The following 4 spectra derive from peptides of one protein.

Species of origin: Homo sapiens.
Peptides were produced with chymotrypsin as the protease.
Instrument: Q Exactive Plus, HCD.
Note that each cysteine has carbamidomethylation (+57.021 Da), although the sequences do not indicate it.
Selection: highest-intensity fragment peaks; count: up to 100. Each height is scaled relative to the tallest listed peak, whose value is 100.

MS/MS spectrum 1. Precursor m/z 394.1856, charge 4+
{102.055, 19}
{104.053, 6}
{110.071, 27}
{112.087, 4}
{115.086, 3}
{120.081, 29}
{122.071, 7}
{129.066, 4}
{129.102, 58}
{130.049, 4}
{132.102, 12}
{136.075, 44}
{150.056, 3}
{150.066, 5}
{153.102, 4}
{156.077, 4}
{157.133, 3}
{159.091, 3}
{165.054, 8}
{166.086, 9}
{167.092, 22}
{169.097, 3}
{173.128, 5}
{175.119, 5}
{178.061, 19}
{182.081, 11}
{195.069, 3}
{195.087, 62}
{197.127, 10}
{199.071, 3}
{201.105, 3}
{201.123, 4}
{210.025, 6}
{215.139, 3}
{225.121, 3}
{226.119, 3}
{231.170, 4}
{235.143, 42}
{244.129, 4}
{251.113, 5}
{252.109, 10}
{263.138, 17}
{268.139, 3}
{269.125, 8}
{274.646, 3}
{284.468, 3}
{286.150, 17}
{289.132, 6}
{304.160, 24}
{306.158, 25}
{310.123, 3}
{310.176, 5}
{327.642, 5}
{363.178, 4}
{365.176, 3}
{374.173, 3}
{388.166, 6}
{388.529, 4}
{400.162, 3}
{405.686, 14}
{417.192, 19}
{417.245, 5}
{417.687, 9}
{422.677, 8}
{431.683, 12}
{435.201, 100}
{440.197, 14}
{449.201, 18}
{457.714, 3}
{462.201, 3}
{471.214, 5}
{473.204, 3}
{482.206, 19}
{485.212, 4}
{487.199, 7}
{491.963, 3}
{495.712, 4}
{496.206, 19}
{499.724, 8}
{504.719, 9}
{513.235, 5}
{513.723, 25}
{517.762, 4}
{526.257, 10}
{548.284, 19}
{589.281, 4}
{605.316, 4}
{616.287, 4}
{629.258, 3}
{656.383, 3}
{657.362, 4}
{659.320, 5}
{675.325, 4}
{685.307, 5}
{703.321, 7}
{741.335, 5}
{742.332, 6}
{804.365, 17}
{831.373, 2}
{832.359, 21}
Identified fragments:
150.056 → y1 +M
306.158 → y2 +R
435.201 → y3 +E
548.284 → y4 +I
274.646 → y4²⁺
195.087 → b2 +GH
252.109 → b3 +G
327.642 → b6²⁺ +MDR
405.686 → b8²⁺ +VG
449.201 → b9²⁺ +S
513.723 → b10²⁺ +E
289.132 → y2-NH3
417.192 → y3-H2O
659.320 → y5-H2O
374.173 → y6-NH3²⁺
440.197 → b9-H2O²⁺
504.719 → b10-H2O²⁺
167.092 → a2
226.119 → VGS-H2O internal
244.129 → VGS internal
102.055 → imm(E)
104.053 → imm(M)
110.071 → imm(H)
112.087 → imm(R-NH3)
Best hit: GHGMDRVGSEIERM - 0.99

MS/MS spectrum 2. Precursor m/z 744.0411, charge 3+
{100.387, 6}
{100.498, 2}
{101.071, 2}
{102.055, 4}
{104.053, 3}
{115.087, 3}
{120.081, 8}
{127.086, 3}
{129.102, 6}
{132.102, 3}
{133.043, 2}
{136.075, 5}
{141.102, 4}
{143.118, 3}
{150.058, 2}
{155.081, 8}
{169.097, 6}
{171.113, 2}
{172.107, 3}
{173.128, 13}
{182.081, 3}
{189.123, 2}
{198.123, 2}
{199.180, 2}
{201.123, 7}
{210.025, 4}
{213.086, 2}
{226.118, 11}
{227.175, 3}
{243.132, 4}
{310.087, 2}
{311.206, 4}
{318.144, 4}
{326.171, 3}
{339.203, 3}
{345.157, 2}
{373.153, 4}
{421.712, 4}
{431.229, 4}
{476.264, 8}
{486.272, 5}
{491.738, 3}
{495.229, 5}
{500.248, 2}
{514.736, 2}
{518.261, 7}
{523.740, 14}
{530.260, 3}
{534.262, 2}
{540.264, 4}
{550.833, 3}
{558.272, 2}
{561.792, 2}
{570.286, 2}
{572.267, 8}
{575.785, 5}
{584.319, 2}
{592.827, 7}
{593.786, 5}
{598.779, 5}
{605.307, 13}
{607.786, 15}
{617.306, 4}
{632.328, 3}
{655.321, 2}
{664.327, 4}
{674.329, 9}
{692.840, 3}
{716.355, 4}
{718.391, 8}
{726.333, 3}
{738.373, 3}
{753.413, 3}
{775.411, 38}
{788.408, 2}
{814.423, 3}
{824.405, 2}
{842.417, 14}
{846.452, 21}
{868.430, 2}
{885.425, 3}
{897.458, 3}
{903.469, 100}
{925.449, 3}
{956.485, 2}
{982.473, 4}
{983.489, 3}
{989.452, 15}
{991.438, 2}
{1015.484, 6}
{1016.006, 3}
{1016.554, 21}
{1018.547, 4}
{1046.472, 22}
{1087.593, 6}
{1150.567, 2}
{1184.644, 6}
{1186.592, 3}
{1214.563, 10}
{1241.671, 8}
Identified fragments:
132.102 → y1 +L
189.123 → y2 +G
476.264 → y4 +RM
605.307 → y5 +E
718.391 → y6 +I
775.411 → y7 +G
846.452 → y8 +A
903.469 → y9 +G
1016.554 → y10 +L
1087.593 → y11 +A
1184.644 → y12 +P
592.827 → y12²⁺
1241.671 → y13 +G
201.123 → b2 +SL
617.306 → b5 +ERM
674.329 → b6 +G
842.417 → b8 +PA
421.712 → b8²⁺
989.452 → b9 +M(ox)
495.229 → b9²⁺
1046.472 → b10 +G
523.740 → b10²⁺
572.267 → b11²⁺ +P
1214.563 → b12 +A
607.786 → b12²⁺
664.327 → b13²⁺ +L
692.840 → b14²⁺ +G
171.113 → y2-H2O
824.405 → b8-H2O
925.449 → b9-CH4SO
982.473 → b10-CH4SO
514.736 → b10-H2O²⁺
1150.567 → b12-CH4SO
598.779 → b12-H2O²⁺
655.321 → b13-H2O²⁺
173.128 → a2
814.423 → a8
738.373 → parent-NH3³⁺
127.086 → GP-CO internal
141.102 → PA-CO internal
155.081 → GP internal
169.097 → PA internal
226.118 → GPA internal
243.132 → LE internal
339.203 → GPAL internal
373.153 → GPAM(ox) internal
102.055 → imm(E)
104.053 → imm(M)
Best hit: SLERMGPAM(ox)GPALGAGIERMGL - 0.99

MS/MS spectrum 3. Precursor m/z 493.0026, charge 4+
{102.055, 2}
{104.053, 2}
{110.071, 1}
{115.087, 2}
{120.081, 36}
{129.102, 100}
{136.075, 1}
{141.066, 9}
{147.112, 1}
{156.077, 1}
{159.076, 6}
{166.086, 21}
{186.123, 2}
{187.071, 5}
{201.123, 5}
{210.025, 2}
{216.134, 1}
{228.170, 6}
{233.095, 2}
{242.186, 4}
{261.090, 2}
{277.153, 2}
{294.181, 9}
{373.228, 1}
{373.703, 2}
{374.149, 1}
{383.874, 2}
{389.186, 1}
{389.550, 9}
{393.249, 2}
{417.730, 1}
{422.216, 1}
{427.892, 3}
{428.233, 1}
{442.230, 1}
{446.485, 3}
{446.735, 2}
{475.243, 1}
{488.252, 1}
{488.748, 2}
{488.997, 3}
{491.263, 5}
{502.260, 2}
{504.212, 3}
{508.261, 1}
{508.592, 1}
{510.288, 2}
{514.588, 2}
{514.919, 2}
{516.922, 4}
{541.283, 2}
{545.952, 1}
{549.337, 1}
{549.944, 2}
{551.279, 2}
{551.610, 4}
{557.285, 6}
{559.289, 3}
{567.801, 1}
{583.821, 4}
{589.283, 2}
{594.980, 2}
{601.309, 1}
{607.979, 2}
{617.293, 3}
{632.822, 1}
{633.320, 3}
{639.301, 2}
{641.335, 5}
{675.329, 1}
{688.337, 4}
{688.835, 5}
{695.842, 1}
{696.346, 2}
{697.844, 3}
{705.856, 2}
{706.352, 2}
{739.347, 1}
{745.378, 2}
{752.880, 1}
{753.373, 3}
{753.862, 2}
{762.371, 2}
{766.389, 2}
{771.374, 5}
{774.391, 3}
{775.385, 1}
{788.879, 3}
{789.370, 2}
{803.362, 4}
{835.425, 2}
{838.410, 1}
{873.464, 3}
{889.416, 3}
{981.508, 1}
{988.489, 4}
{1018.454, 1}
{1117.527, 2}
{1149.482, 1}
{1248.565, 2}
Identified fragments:
166.086 → y1 +F
294.181 → y2 +K
393.249 → y3 +V
549.337 → y5 +GV
766.389 → y7 +GC
981.508 → y9 +SK
491.263 → y9²⁺
583.821 → y11²⁺ +GK
389.550 → y11³⁺
641.335 → y12²⁺ +N(deam)
427.892 → y12³⁺
705.856 → y13²⁺ +E
771.374 → y14²⁺ +M
514.588 → y14³⁺
835.425 → y15²⁺ +K
557.285 → y15³⁺
594.980 → y16³⁺ +I
446.485 → y16⁴⁺
633.320 → y17³⁺ +D
475.243 → y17⁴⁺
187.071 → b2 +AD
559.289 → b5 +IKM
688.337 → b6 +E
803.362 → b7 +N(deam)
739.347 → b14²⁺
788.879 → b15²⁺ +V
838.410 → b16²⁺ +V
277.153 → y2-NH3
632.822 → y12-NH3²⁺
762.371 → y14-H2O²⁺
541.283 → b5-H2O
159.076 → a2
488.748 → parent-NH3⁴⁺
186.123 → GK internal
216.134 → KS internal
228.170 → VK internal
233.095 → ME-CO internal
242.186 → IK internal
261.090 → ME internal
373.228 → IKM internal
374.149 → GCGV internal
389.186 → KME internal
488.252 → DIKM internal
504.212 → KMEN(deam) internal
102.055 → imm(E)
104.053 → imm(M)
120.081 → imm(F)
446.735 → y16⁴⁺ M+1
488.997 → parent-NH3⁴⁺ M+1
514.919 → y14³⁺ M+1
706.352 → y13²⁺ M+1
Best hit: ADIKMEN(deam)GKSKGCGVVKF - 0.99

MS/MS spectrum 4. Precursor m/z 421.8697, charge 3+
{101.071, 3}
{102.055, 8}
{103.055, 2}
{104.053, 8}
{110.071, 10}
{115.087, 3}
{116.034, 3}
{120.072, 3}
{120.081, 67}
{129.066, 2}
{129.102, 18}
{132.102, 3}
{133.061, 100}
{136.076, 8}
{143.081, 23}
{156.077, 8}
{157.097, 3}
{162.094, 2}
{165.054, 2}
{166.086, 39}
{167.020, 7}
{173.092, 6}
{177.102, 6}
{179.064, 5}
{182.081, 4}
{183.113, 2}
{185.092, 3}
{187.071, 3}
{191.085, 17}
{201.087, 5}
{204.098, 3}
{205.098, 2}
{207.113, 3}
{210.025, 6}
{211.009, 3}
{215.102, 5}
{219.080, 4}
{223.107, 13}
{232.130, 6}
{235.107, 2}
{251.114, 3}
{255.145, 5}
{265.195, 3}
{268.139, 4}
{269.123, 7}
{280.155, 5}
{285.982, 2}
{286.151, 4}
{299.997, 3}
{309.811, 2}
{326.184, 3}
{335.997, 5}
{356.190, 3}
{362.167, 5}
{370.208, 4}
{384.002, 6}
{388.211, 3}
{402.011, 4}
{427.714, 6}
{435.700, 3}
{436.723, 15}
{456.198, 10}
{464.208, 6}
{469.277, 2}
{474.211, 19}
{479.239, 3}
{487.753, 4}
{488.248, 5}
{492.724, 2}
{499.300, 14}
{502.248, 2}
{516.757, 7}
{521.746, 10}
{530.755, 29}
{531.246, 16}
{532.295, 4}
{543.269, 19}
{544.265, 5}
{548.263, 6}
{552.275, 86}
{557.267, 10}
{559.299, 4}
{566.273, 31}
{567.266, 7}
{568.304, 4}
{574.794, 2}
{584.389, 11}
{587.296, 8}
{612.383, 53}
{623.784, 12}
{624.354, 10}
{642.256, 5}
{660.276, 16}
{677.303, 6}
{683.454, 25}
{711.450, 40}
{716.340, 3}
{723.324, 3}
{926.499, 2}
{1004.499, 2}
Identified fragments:
133.061 → y1 +N
204.098 → y2 +A
548.263 → y5 +RMG
677.303 → y6 +E
286.151 → b2 +ER
474.211 → b4 +MG
587.296 → b5 +L
716.340 → b6 +E
436.723 → b7²⁺ +R
502.248 → b8²⁺ +M
530.755 → b9²⁺ +G
566.273 → b10²⁺ +A
116.034 → y1-NH3
187.071 → y2-NH3
660.276 → y6-NH3
268.139 → b2-H2O
269.123 → b2-NH3
456.198 → b4-H2O
427.714 → b7-H2O²⁺
521.746 → b9-H2O²⁺
557.267 → b10-H2O²⁺
102.055 → a1
559.299 → a5
104.053 → imm(M)
Best hit: ERMGLERMGAN - 0.99

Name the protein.
Heterogeneous nuclear ribonucleoprotein M (HNRNPM, P52272).

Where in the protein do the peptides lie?
GHGMDRVGSEIERM (424-437), ERMGLERMGAN (564-574), SLERMGPAMGPALGAGIERMGL (588-609), ADIKMENGKSKGCGVVKF (682-699).

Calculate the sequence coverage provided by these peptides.
Sequence coverage is 9% (65 of 730 residues).